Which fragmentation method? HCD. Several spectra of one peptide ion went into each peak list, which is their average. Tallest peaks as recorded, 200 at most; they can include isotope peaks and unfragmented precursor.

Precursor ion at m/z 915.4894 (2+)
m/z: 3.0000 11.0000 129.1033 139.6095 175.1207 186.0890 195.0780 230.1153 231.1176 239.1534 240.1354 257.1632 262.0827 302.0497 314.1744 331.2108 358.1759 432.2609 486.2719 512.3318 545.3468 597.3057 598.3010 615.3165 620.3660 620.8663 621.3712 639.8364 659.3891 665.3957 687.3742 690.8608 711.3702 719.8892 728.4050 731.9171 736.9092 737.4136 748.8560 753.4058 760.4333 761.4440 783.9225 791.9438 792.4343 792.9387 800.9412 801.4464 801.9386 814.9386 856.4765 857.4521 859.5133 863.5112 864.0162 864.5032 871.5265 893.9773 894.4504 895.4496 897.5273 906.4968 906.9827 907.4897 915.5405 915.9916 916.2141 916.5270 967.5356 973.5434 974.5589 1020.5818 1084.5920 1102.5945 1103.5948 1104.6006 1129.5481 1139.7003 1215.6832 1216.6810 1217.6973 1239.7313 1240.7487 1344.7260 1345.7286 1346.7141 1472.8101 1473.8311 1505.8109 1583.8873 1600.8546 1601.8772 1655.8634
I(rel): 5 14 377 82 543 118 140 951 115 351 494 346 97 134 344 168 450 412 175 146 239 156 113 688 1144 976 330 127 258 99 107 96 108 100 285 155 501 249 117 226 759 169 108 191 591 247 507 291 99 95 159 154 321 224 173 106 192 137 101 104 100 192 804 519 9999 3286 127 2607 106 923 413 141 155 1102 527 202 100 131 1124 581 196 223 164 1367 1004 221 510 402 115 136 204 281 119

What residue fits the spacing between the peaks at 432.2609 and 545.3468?
The difference is 113.0859, which corresponds to leucine or isoleucine (L/I), residue mass 113.0841.

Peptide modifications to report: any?
No modification to report.

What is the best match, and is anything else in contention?
TQQKEIENVTNITGVR
Confidence: 99%

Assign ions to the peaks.
175.1207 y1
331.2108 y3
432.2609 y4
545.3468 y5
659.3891 y6
760.4333 y7
859.5133 y8
973.5434 y9
1102.5945 y10
1215.6832 y11
1344.7260 y12
1472.8101 y13
736.9092 y13(2+)
1600.8546 y14
800.9412 y14(2+)
230.1153 b2
358.1759 b3
486.2719 b4
615.3165 b5
728.4050 b6
857.4521 b7
1655.8634 b15
257.1632 y2-17
1084.5920 y10-18
791.9438 y14-18(2+)
792.4343 y14-17(2+)
597.3057 b5-18
711.3702 b6-17
690.8608 b12-18(2+)
906.4968 precursor-18(2+)
906.9827 precursor-17(2+)
231.1176 b2 iso1
598.3010 b5-18 iso1
737.4136 y13(2+) iso1
761.4440 y7 iso1
792.9387 y14-17(2+) iso1
801.4464 y14(2+) iso1
801.9386 y14(2+) iso2
907.4897 precursor-17(2+) iso1
974.5589 y9 iso1
1103.5948 y10 iso1
1104.6006 y10 iso2
1216.6810 y11 iso1
1217.6973 y11 iso2
1345.7286 y12 iso1
1346.7141 y12 iso2
1473.8311 y13 iso1
1601.8772 y14 iso1

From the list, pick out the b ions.
b2, b3, b4, b5, b6, b7 and b15.

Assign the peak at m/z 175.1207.
Ion y1 is the peak at m/z 175.1207: the last residue (R), charge 1+.

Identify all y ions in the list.
y1, y3, y4, y5, y6, y7, y8, y9, y10, y11, y12, y13 and y14.